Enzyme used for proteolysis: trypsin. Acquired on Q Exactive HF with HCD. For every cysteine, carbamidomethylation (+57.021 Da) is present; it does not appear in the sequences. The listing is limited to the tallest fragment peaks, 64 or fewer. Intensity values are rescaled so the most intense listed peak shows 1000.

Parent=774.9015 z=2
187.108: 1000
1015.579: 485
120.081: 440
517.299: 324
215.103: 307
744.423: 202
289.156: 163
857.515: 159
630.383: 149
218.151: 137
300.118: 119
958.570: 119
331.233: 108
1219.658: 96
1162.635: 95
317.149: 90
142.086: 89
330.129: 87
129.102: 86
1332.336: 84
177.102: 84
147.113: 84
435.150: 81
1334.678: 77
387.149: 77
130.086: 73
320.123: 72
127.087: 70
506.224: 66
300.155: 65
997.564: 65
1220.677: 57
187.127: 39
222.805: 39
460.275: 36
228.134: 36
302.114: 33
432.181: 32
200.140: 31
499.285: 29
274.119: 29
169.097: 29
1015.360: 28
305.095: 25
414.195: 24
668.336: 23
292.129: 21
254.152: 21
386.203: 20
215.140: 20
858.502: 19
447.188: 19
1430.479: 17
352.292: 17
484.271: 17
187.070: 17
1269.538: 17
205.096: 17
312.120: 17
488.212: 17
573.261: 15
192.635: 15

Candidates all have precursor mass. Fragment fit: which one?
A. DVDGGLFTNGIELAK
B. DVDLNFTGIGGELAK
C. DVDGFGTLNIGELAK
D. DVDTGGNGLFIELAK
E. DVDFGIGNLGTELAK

C, that is, DVDGFGTLNIGELAK. How many b and y ions does each candidate match? 12 for A, 10 for B, 16 for C, 8 for D and 9 for E.

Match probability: 99%
Fragment matches: 120.081 = immonium F; 129.102 = y1-H2O; 130.086 = y1-NH3; 147.113 = y1; 177.102 = internal-GF-CO; 187.070 = internal-GE; 187.108 = a2; 200.140 = y2-H2O; 205.096 = internal-GF; 215.103 = b2; 215.140 = internal-TL; 218.151 = y2; 228.134 = internal-LN; 300.155 = internal-IGE; 312.120 = b3-H2O; 320.123 = internal-DGF; 330.129 = b3; 331.233 = y3; 386.203 = internal-GTLN; 387.149 = b4; 414.195 = internal-NIGE; 460.275 = y4; 499.285 = y5-H2O; 517.299 = y5; 630.383 = y6; 744.423 = y7; 857.515 = y8; 958.570 = y9; 997.564 = y10-H2O; 1015.579 = y10; 1162.635 = y11; 1219.658 = y12; 1334.678 = y13